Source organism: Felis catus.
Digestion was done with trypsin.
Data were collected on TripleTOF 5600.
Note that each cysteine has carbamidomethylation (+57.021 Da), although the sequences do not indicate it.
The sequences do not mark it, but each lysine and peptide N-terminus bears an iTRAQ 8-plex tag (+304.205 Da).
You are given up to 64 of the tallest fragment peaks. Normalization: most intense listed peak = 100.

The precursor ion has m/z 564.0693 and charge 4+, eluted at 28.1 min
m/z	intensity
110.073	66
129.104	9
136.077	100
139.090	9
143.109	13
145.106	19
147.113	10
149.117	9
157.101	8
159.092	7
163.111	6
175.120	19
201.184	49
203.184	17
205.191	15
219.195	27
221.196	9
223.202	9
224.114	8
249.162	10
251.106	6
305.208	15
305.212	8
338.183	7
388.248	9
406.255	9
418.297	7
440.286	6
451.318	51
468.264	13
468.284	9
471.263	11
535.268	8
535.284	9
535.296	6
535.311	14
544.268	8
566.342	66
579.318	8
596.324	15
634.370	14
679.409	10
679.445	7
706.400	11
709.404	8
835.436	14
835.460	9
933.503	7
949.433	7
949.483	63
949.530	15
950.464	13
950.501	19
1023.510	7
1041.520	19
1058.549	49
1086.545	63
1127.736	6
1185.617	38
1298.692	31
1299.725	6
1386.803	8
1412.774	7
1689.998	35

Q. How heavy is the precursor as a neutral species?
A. 2252.248 Da, calculated as (m/z − 1.00728) × 4.

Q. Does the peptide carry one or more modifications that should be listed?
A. No, none.

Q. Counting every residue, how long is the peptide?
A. Residue count: 14.

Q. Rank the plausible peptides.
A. TEVSNNHVLIYLDK
ID confidence: 99%

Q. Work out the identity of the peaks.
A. 110.073 immonium H, 136.077 immonium Y, 305.212 tag ion, 406.255 b1, 451.318 y1, 535.268 b7-17^2, 535.296 b2, 566.342 y2, 634.370 b3, 706.400 b10^2, 835.436 b5, 835.460 b12-18^2, 949.483 b6, 1058.549 a7, 1086.545 b7, 1185.617 b8, 1298.692 b9

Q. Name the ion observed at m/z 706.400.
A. Assignment for m/z 706.400: b10^2, i.e. the first 10 residues (TEVSNNHVLI), charge 2+.

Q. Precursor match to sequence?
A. m/z calculated: 564.0729. Resulting error: -6.4 ppm.

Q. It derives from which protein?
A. Alpha-2-macroglobulin (A2M, Q7SIH1, Bos taurus), residues 1444 to 1457 (shared; other genes: 1).

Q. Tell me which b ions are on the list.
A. b1, b2, b3, b5, b6, b7, b8, b9 and b10.